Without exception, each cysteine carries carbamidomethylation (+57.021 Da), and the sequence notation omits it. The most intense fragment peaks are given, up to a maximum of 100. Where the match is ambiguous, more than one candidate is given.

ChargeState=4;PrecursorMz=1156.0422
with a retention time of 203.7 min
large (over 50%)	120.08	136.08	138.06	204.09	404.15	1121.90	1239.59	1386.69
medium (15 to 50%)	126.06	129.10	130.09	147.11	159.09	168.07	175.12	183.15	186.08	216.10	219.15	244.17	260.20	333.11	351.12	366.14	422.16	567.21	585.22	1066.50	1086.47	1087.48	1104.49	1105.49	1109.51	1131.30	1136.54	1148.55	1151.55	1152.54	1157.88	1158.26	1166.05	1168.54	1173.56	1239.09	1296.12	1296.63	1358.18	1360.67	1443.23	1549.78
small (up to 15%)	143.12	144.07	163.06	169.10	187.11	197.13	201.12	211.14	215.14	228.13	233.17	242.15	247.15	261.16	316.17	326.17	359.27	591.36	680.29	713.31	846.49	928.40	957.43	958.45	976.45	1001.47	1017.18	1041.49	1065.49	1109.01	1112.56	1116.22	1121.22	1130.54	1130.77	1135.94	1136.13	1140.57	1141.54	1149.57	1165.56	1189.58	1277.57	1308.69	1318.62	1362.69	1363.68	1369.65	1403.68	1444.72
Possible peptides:
* FVSVTDYYEPIDDGSQSQIFISESYDATTHFETTCLDVLK [90%]
Elemental formula: C206H302N46O73S
Precursor mass error: +7.4 ppm
Explained intensity: 21%
Cleavages seen: 8 of 39
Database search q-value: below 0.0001
From protein: Rab GDP dissociation inhibitor (101738804, A0A8R2ANU0)
Location: 380-419
Precursor neutral mass: 4620.140 Da
Stretches of unproven order: F1-V2, S3-E9, P10-I19, F20-I21, E23-D37
Peak assignments: 147.11 y1 | 260.20 y2 | 359.27 y3 | 1065.49 y18^2 | 1109.01 y19^2 | 1239.09 y21^2 | 247.15 b2 | 1104.49 b9 | 129.10 y1-H2O | 130.09 y1-NH3 | 316.17 b3-H2O | 1296.63 b11-H2O | 219.15 a2 | 120.08 imm F | 136.08 imm Y | 1105.49 b9 13C

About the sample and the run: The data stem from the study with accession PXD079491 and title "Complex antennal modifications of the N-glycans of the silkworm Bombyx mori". The sample derives from Bombyx mori. The study characterises the N-glycome and N-glycoproteome of the silkworm Bombyx mori larvae and pupae, including virus-susceptible and virus-resistant strains, and finds glucuronylated and phosphorylcholine-modified glycans. The deposited run is a HILIC-enriched tryptic glycopeptide sample used to identify which proteins carry these glycans. Recorded for this sample: extract: HILIC glycopeptide enrichment, trypsin in-solution digest. Digestion enzyme: trypsin. Acquisition details: instrument Q Exactive HF, fragmentation HCD.